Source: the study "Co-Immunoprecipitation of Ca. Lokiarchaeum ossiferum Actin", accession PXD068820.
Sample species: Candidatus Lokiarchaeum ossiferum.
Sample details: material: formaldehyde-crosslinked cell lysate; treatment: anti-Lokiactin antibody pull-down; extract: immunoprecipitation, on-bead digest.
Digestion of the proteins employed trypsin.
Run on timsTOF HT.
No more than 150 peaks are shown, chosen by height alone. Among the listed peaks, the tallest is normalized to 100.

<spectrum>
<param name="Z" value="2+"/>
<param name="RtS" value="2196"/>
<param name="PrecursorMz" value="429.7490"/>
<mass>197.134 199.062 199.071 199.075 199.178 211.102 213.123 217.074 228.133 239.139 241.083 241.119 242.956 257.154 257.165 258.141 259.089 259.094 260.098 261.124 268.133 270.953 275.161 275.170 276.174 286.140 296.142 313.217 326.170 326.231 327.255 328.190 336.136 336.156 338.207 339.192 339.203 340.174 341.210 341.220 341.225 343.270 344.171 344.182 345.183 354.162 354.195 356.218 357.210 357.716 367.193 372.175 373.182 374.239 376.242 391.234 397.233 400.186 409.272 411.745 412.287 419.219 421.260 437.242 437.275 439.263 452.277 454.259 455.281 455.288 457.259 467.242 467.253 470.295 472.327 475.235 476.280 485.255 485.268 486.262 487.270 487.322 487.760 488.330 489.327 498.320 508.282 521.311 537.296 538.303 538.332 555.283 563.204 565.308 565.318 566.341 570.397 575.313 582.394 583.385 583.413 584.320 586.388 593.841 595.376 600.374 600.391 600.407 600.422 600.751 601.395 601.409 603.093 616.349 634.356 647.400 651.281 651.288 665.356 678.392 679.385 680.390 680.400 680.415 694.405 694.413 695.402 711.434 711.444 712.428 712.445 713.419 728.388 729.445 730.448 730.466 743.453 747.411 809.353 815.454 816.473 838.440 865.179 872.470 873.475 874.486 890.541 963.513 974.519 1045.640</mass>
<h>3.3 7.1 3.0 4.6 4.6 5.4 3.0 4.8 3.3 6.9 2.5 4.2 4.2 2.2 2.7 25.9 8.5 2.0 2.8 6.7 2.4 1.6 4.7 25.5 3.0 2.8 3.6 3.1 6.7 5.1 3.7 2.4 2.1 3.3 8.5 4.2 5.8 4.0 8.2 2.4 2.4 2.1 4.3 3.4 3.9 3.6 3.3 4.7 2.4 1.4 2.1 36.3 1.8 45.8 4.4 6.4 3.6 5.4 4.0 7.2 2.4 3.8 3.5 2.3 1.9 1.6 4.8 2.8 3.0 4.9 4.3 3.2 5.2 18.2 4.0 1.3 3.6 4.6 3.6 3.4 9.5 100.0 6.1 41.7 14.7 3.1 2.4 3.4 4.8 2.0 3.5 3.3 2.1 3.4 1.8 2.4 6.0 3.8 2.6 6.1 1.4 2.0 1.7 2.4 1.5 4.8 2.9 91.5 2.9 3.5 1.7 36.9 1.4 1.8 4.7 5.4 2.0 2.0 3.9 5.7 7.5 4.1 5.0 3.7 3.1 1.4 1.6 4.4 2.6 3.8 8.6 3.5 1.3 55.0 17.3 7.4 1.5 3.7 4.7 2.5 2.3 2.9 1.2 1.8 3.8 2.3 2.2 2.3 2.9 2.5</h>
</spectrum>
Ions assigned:
int. VQ	228.133
b_2-H2O+	241.083
y_2-NH3+	258.141
b_2+	259.089
y_2+	275.170
y_2+ isotope	276.174
a_3+	344.182
b_3-H2O+	354.162
y_6-H2O++	356.218
y_3-NH3+	357.210
b_3+	372.175
b_3+ isotope	373.182
y_3+	374.239
int. EILV	455.281
b_4-H2O+	467.253
y_4-NH3+	470.295
b_4+	485.255
y_4+	487.322
y_4+ isotope	488.330
y_5-NH3+	583.385
b_5+	584.320
y_5+	600.407
y_6-H2O+	711.444
y_6-NH3+	712.428
y_6+	729.445
y_6+ isotope	730.448
Ranking:
* [Acetyl]-SEILVQK (confidence 99%)
Bond coverage: 5 of 6 | Protein match: Uncharacterized protein (NEF87_004098, A0ABY6HWA7) | Residues: 2-8 | Precursor neutral mass: 857.483 Da